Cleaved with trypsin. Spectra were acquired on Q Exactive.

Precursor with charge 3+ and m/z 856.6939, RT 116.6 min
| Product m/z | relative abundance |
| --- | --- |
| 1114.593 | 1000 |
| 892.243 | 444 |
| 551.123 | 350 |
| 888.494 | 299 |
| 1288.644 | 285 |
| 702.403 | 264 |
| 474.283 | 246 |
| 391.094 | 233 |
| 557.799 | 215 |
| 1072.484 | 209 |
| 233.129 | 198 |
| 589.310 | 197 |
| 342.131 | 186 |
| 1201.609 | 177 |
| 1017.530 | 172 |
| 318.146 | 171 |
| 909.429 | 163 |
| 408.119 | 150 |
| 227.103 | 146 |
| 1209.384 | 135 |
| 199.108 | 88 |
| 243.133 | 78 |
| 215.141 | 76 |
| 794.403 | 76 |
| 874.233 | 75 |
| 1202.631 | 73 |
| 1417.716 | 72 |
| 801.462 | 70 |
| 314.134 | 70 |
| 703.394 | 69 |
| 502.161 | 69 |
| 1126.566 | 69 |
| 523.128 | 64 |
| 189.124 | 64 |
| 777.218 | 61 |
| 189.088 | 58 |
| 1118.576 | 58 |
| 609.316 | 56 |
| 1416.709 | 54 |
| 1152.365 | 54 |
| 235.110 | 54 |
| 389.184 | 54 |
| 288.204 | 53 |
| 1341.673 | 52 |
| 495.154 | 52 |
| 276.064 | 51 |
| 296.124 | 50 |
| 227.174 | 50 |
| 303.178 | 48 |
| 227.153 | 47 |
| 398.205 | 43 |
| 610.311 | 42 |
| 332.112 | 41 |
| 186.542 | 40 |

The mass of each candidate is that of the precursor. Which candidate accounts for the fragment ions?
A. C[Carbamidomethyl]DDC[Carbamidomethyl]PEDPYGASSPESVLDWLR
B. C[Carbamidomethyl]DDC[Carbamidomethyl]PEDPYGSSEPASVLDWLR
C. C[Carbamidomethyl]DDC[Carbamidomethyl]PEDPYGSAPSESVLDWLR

The peptide is C[Carbamidomethyl]DDC[Carbamidomethyl]PEDPYGASSPESVLDWLR (A).

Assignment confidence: very high, 99%
Explained peaks:
- PE-CO internal, 199.108
- PE internal, 227.103
- b2, 276.064
- y2, 288.204
- SPE-H2O internal, 296.124
- SPE internal, 314.134
- PYG internal, 318.146
- PED internal, 342.131
- PYGA internal, 389.184
- b3, 391.094
- y3, 474.283
- DC[Carbamidomethyl]PE internal, 502.161
- a4, 523.128
- b4, 551.123
- y9++, 557.799
- y4, 589.310
- y5, 702.403
- b6, 777.218
- y6, 801.462
- b7-H2O, 874.233
- y7, 888.494
- b7, 892.243
- y8, 1017.530
- y9, 1114.593
- b9, 1152.365
- y10, 1201.609
- b10, 1209.384
- y11, 1288.644
- y12-H2O, 1341.673
- y13, 1416.709
- y13 iso1, 1417.716